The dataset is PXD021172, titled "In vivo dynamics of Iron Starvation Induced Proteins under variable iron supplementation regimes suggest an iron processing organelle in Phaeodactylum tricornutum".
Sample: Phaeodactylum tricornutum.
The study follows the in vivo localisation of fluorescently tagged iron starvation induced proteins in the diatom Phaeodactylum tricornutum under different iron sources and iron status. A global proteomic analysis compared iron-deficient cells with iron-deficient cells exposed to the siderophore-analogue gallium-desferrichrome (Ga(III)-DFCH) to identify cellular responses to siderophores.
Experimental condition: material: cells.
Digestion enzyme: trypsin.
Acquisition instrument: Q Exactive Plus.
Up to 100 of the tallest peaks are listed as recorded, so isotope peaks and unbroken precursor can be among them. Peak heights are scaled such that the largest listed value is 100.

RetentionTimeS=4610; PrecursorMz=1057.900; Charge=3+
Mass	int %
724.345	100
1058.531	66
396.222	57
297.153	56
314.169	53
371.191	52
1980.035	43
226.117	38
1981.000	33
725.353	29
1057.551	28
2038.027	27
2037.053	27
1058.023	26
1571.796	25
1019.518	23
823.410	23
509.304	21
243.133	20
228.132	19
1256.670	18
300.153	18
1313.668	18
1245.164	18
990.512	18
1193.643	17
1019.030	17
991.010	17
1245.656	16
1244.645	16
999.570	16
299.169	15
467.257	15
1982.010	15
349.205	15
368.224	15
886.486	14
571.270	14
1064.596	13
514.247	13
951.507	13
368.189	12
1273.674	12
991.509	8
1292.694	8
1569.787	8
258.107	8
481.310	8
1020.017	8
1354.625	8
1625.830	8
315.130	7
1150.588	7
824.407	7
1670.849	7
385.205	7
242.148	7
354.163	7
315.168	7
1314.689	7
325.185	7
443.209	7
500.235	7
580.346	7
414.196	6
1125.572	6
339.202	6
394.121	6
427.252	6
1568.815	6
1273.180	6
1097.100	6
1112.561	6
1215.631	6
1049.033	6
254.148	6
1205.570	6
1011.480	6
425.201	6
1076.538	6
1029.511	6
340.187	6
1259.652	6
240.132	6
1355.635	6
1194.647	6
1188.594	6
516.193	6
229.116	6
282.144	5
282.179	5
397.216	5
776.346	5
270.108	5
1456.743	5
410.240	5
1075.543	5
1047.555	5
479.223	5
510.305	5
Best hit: [+57.0215]-AIEIEAPQAVLPNSIFEVEIKVPYDTTK
Reliability: 35%
Peak identities:
- 242.148: b2
- 297.153: int. APQ
- 299.169: int. QAV
- 314.169: int. IEA
- 325.185: int. LPN
- 349.205: y3
- 354.163: y6-NH3++
- 368.189: int. APQA
- 371.191: b3
- 396.222: int. PQAV
- 443.209: int. EIEA
- 467.257: y8-H2O++
- 509.304: int. PQAVL
- 510.305: int. PQAVL 13C
- 724.345: y6
- 725.353: y6 13C
- 823.410: y7
- 824.407: y7 13C
- 951.507: y8
- 990.512: y17++
- 991.010: y17++ 13C
- 991.509: y17++ 13C2
- 1064.596: y9
- 1193.643: y10
- 1194.647: y10 13C
- 1244.645: y22++
- 1273.180: b23++
- 1273.674: b23++ 13C
- 1292.694: y11
- 1456.743: y26-H2O++
- 1568.815: y13
- 1980.035: y17